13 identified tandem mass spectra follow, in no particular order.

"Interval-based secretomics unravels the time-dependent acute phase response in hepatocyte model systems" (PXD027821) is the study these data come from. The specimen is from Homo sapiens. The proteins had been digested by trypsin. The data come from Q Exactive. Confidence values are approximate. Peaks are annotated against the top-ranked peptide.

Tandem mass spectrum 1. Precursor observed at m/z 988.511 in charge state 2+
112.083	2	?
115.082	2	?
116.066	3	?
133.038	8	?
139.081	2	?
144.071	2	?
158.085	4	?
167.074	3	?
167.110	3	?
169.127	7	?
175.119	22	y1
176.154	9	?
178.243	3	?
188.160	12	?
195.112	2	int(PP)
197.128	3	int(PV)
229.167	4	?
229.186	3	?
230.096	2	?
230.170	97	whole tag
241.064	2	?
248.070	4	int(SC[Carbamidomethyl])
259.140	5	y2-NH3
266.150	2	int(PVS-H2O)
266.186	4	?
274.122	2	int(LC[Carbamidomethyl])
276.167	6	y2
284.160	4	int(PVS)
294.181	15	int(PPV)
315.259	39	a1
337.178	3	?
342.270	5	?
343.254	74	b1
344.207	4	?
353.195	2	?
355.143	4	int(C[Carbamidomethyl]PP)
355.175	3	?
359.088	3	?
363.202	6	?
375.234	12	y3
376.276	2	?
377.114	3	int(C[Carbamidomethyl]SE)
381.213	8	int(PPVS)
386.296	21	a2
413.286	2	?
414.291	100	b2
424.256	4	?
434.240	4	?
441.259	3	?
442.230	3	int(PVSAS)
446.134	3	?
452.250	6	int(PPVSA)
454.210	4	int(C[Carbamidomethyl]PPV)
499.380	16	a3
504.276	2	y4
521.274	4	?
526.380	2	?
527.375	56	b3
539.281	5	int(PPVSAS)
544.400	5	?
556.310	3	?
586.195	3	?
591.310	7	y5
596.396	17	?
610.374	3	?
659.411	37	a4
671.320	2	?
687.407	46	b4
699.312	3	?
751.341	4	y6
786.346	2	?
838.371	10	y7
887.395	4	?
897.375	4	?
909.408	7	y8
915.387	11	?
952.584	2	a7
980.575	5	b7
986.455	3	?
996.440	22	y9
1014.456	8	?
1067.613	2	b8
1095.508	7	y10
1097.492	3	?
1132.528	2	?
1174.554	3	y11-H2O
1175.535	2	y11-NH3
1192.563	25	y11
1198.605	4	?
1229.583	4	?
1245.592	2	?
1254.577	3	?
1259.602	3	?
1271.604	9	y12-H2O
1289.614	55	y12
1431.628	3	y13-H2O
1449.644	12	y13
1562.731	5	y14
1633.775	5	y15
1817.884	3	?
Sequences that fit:
* [TMT6plex]-LALC[Carbamidomethyl]PPVSASC[Carbamidomethyl]SEVTR (confidence 99%)

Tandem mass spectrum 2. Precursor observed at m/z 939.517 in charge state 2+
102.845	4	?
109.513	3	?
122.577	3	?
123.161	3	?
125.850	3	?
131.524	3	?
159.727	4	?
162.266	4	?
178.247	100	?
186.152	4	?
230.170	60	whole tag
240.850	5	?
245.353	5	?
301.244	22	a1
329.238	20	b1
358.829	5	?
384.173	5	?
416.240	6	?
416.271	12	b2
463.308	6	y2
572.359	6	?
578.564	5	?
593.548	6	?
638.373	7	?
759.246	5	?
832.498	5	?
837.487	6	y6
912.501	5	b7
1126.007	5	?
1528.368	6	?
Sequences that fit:
* [TMT6plex]-VSPSPSQESLSSSK[TMT6plex] (confidence 90%)

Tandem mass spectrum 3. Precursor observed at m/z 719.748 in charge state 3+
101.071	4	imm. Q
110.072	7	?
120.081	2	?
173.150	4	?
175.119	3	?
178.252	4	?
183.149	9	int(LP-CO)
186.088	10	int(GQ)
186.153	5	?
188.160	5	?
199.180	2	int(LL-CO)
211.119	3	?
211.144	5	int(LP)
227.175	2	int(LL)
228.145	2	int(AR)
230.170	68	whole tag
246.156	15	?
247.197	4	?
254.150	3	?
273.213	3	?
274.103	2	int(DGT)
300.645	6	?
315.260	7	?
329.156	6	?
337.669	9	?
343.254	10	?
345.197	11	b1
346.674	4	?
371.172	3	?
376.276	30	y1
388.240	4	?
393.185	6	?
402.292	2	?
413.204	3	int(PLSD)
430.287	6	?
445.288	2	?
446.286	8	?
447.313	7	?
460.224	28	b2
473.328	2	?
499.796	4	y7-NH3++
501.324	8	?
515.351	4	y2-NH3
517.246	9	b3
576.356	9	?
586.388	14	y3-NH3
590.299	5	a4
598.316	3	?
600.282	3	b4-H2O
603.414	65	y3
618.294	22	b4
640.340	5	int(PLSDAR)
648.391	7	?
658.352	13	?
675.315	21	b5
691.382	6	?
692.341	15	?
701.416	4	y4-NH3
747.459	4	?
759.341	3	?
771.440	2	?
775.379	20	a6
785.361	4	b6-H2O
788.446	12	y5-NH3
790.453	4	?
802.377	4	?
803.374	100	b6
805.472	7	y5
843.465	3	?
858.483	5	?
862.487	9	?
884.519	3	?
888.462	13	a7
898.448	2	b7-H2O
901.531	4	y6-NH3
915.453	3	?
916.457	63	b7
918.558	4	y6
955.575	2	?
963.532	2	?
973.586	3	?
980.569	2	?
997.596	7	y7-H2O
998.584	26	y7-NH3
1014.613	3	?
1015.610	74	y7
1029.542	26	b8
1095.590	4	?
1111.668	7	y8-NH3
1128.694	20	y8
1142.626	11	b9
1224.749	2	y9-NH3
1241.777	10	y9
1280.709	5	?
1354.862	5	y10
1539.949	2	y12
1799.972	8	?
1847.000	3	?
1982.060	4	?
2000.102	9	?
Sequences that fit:
* [TMT6plex]-DDGTGQLLLPLSDARK[TMT6plex] (confidence 99%)

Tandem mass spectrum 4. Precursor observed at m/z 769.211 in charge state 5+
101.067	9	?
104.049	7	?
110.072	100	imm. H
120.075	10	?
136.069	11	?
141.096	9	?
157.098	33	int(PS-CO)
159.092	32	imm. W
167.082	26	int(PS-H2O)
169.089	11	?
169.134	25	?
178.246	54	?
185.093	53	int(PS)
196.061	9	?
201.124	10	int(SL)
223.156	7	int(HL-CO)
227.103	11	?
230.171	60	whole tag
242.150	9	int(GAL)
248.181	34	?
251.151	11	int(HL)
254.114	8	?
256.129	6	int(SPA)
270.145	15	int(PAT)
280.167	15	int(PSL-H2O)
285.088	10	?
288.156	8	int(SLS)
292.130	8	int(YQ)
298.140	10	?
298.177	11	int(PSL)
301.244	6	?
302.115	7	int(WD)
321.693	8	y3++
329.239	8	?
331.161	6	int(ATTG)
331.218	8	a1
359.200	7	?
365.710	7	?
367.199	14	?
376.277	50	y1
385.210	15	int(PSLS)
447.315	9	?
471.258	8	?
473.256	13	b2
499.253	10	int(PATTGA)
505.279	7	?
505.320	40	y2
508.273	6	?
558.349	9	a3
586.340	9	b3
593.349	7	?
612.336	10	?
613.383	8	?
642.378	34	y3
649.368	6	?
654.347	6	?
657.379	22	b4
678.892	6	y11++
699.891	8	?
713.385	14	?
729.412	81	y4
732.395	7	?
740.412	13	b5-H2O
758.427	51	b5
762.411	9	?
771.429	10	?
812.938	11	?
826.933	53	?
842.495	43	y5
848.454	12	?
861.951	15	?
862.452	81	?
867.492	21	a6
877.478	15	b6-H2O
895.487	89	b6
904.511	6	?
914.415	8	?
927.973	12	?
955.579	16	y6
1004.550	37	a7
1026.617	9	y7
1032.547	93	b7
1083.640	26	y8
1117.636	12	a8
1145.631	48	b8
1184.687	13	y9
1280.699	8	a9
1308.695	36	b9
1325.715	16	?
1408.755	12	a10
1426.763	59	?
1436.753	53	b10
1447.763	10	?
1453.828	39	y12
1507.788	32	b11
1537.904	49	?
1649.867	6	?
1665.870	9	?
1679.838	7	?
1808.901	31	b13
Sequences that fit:
* [TMT6plex]-ENIATHHLYQAWDPVPSLSPATTGALISHEK[TMT6plex] (confidence 99%)

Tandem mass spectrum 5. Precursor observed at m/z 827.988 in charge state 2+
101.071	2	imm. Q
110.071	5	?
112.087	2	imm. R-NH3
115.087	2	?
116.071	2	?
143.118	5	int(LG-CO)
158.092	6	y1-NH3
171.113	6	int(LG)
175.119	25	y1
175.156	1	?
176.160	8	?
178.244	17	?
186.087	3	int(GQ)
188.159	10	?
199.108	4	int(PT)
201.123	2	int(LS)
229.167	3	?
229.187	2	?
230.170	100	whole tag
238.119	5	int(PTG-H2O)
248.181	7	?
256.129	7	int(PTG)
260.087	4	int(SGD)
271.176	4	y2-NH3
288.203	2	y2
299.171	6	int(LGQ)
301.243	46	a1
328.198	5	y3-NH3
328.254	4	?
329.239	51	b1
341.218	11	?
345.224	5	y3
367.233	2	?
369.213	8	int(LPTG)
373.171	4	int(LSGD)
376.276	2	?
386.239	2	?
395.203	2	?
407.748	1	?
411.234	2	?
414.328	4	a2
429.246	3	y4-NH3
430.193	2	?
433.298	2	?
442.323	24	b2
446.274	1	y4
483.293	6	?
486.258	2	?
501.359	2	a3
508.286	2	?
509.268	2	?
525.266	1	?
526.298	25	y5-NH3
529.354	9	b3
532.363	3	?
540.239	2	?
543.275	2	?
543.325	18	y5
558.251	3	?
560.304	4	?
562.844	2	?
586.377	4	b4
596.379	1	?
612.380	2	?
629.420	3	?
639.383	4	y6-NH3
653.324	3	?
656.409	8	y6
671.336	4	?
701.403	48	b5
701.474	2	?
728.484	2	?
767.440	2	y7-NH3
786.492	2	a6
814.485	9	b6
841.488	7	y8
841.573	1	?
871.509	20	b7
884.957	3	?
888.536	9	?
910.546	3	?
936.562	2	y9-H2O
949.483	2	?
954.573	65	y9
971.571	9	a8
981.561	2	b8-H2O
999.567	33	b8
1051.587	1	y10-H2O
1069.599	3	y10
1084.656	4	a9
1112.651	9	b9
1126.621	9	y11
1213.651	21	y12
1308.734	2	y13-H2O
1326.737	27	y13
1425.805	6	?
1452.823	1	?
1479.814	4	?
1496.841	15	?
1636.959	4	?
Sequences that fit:
* [TMT6plex]-VLSGDLGQLPTGIR (confidence 99%)

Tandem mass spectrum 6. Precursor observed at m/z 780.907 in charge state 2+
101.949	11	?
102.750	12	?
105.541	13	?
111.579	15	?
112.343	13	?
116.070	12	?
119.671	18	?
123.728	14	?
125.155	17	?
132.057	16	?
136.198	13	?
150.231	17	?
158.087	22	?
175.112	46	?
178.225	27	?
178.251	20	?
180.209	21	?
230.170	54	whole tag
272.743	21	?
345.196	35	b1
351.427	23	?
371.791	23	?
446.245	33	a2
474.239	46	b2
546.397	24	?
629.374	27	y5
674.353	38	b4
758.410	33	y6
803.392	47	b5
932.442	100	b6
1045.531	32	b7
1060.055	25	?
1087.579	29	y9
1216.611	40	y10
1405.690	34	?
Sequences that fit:
* [TMT6plex]-DELSEEINNLR (confidence 99%)

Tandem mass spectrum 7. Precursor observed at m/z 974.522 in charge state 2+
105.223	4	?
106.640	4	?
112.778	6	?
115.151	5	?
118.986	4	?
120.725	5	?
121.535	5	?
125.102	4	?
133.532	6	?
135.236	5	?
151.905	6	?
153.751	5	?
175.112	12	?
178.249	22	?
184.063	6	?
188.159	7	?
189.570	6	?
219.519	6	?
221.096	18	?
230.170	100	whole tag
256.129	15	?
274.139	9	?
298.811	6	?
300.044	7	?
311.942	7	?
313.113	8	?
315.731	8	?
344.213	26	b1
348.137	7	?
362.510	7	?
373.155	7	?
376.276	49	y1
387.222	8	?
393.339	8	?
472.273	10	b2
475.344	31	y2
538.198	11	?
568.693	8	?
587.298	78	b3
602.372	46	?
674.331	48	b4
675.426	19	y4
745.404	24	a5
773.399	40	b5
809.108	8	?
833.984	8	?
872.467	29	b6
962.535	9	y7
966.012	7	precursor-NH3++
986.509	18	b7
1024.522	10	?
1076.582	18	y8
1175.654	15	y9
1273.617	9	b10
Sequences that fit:
* [TMT6plex]-NQDSVVNGTEAEVK[TMT6plex] (confidence 99%)

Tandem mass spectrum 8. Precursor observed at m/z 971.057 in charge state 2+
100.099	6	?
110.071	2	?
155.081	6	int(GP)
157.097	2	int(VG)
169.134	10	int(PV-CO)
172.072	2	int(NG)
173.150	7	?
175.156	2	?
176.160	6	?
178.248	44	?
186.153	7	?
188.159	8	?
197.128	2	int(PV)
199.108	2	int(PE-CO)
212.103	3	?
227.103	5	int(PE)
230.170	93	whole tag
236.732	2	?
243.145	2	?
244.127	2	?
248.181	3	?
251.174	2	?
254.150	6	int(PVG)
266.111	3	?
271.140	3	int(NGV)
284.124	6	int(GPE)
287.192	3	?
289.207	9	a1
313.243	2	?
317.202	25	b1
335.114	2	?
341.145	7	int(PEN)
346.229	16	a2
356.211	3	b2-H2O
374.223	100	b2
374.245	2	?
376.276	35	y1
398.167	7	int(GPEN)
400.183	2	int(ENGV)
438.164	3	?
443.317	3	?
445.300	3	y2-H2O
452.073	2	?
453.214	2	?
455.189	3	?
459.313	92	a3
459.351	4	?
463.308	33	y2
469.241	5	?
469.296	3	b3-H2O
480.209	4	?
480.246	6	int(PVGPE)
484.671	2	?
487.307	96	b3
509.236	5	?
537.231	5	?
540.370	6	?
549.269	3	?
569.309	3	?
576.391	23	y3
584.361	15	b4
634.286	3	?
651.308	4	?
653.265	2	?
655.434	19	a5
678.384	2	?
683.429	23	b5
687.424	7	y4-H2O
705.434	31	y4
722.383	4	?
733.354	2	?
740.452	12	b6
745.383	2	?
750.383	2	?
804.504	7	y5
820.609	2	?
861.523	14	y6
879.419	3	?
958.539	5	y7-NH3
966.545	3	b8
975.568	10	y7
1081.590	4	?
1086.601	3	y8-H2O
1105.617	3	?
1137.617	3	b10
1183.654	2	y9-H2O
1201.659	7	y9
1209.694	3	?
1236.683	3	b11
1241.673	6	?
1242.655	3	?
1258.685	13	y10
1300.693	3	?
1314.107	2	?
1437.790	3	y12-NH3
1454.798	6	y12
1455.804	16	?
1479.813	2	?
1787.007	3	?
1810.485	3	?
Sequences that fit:
* [TMT6plex]-SGLPVGPENGVELSK[TMT6plex] (confidence 99%)

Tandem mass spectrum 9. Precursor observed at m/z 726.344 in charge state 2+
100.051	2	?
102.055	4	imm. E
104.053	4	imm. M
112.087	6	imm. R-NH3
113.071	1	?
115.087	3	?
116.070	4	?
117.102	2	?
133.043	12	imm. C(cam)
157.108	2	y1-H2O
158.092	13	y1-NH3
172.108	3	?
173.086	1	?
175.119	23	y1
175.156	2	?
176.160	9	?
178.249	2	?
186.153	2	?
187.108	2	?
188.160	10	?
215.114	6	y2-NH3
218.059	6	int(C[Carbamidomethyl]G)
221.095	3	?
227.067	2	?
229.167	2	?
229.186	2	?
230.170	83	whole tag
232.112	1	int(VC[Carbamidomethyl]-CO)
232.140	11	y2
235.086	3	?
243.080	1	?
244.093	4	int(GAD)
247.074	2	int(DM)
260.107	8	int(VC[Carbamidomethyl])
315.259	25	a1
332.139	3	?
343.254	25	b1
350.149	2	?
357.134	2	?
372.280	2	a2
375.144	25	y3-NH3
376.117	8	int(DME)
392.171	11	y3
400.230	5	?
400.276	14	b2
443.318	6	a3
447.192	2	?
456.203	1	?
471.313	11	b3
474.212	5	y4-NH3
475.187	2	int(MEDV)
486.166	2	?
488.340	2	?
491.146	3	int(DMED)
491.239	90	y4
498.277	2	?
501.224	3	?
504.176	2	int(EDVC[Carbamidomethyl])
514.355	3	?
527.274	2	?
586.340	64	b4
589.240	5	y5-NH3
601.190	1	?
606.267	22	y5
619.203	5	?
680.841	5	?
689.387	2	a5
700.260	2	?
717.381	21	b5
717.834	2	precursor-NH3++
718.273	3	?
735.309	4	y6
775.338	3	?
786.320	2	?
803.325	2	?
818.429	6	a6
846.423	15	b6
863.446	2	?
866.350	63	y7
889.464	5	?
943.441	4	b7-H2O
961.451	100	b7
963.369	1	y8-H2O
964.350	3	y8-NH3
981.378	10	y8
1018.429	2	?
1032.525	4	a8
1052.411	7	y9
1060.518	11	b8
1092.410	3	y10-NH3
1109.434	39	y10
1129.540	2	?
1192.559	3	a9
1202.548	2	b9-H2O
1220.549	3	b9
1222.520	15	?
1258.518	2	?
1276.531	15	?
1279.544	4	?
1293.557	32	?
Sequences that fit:
* [TMT6plex]-LGADMEDVC[Carbamidomethyl]GR (confidence 99%)

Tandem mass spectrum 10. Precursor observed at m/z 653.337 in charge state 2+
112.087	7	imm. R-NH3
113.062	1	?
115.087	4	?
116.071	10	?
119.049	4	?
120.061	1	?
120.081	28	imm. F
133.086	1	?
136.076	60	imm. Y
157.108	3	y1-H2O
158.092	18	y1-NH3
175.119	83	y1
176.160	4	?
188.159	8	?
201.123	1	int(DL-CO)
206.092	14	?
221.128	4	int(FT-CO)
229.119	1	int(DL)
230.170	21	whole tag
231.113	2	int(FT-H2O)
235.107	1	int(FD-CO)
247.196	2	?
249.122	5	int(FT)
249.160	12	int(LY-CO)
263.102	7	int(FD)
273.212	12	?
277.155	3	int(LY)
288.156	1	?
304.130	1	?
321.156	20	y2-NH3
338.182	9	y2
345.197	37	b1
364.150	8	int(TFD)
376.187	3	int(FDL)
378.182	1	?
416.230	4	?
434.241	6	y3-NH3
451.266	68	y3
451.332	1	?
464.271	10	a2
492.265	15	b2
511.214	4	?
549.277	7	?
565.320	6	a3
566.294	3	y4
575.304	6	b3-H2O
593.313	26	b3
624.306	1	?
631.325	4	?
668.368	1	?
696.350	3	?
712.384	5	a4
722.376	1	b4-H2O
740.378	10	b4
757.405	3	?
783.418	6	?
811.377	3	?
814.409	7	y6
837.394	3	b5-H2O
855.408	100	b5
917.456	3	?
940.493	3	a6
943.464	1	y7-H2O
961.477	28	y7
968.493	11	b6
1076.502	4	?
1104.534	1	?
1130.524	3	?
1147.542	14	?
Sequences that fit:
* [TMT6plex]-DFTFDLYR (confidence 99%)

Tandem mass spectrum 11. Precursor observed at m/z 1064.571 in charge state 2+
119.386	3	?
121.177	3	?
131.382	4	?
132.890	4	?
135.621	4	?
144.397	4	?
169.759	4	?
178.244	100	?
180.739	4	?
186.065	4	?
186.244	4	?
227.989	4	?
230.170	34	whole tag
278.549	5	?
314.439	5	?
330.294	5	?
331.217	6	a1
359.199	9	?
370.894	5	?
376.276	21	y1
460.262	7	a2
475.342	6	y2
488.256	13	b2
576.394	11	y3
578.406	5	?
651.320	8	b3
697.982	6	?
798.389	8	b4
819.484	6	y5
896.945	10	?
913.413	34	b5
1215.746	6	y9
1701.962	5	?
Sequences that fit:
* [TMT6plex]-EEYFDPSIVGWTVK[TMT6plex] (confidence 99%)

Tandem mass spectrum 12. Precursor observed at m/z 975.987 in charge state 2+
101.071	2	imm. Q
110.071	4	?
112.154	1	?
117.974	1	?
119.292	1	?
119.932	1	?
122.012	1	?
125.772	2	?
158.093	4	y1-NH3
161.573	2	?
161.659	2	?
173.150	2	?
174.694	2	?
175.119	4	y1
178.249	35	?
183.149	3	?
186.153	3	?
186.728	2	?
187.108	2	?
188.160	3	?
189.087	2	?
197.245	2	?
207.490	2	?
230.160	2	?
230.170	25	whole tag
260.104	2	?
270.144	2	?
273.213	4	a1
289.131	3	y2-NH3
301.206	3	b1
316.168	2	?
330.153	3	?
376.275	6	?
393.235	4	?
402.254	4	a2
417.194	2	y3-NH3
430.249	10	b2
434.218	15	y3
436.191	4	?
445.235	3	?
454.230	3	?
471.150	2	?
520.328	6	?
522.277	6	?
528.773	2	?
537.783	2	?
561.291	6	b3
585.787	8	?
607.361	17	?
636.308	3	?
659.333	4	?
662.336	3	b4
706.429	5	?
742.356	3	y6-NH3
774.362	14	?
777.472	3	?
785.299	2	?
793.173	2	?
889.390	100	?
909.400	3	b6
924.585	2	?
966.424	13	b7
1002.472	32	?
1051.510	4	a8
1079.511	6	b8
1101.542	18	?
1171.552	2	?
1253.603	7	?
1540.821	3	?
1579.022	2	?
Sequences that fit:
* [TMT6plex]-AEMTC[Carbamidomethyl]SGILPIDQMR (confidence 99%)

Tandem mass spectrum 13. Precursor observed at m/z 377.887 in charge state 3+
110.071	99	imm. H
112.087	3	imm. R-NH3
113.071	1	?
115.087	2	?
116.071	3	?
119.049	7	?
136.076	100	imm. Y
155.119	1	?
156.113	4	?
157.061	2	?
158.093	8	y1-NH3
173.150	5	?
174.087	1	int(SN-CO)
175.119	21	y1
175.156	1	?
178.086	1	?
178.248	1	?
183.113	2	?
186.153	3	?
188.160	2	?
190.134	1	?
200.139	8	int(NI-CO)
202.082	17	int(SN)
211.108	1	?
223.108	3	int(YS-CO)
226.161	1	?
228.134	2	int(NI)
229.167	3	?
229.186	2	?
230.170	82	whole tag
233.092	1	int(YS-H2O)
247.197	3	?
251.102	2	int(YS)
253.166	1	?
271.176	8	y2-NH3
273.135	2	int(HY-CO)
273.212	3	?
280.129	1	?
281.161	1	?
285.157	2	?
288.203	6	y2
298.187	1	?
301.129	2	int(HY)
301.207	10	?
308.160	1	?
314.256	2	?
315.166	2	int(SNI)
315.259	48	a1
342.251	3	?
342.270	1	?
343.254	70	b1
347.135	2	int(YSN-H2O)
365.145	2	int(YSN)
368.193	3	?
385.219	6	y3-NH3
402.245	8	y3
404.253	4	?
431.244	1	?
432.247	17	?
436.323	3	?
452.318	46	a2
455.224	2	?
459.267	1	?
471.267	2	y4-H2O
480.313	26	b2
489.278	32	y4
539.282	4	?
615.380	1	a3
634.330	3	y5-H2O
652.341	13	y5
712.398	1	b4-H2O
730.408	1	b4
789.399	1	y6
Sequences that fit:
* [TMT6plex]-LHYSNIR (confidence 99%)